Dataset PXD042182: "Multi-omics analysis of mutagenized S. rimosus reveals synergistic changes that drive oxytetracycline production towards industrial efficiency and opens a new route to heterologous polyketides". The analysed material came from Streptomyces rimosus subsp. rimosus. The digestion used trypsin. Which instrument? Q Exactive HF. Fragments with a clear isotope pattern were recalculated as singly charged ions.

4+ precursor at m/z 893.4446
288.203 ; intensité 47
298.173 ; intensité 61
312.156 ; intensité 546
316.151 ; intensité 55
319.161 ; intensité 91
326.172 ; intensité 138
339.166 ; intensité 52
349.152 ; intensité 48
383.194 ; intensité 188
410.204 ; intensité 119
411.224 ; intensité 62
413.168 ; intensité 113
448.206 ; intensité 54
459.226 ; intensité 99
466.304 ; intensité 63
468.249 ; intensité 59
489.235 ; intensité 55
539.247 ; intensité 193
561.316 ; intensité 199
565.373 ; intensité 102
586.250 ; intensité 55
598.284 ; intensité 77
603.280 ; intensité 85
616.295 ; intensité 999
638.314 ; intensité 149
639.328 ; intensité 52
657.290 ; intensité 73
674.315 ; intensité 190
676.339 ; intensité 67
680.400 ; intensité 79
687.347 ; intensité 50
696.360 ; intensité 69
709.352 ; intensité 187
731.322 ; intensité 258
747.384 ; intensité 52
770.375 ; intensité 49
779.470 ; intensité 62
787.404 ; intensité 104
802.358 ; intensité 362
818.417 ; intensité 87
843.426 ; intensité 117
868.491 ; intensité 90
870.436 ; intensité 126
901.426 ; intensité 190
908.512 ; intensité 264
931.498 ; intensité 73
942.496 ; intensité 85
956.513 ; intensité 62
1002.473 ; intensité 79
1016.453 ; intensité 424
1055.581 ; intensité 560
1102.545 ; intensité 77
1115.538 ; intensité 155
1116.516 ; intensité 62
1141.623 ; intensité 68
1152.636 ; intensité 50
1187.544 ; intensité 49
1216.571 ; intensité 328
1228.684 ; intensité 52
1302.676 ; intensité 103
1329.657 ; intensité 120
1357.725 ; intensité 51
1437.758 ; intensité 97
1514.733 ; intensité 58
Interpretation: VIGPVVDVEFPVDAMPDIYNALTVDVADPAEDGK
Posterior probability: 99%
Close rivals: none in contention
Elemental formula: C160H248N36O54S
Calculated mass: 3569.7487 Da
Precursor mass error: +0.2 ppm
Share of listed intensity explained: 68%
Backbone bonds with an ion: 19 of 33
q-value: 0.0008
Protein: ATP synthase subunit beta (atpD, A0ABY3YZ45)
Annotation:
internal-PVD 312.156
internal-TVD 316.151
y3+ 319.161
internal-PDI 326.172
internal-YNA 349.152
internal-PVDA 383.194
internal-PVVD 411.224
internal-DPAE 413.168
y4+ 448.206
internal-FPVD 459.226
b5+ 466.304
internal-PDIY 489.235
b6+ 565.373
y6-H2O+ 598.284
internal-PDIYN 603.280
y6+ 616.295
internal-PDIYNA 674.315
b7+ 680.400
y7+ 731.322
b8+ 779.470
y8+ 802.358
y9+ 901.426
b9+ 908.512
y10+ 1016.453
b10+ 1055.581
y11+ 1115.538
b11+ 1152.636
y12+ 1216.571
y13+ 1329.657
b14+ 1437.758
y15+ 1514.733